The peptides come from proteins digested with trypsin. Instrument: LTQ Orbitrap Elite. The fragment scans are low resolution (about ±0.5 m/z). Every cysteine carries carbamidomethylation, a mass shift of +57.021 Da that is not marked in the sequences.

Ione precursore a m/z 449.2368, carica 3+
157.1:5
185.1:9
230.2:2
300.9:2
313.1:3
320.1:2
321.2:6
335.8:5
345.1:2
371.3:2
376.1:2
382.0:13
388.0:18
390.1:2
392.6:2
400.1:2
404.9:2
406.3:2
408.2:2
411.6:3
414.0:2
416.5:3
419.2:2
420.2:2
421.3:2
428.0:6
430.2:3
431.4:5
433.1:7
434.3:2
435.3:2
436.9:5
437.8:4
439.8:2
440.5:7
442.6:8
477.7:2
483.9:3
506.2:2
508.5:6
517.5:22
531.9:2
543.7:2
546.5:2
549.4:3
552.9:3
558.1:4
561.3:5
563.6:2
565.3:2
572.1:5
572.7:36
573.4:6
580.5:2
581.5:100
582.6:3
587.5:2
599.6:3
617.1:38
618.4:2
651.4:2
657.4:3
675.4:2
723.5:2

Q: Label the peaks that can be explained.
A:
| m/z | ion |
|---|---|
| 581.5 | y9²⁺ |
| 617.1 | y10²⁺ |
| 517.5 | y8²⁺ |
| 388.0 | y9³⁺ or y6²⁺ |
| 382.0 | y9-H2O³⁺ |
| 185.1 | b2 |
| 416.5 | y3 |
| 313.1 | b3 |

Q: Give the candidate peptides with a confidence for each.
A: LAQEEETEKLR (0.98)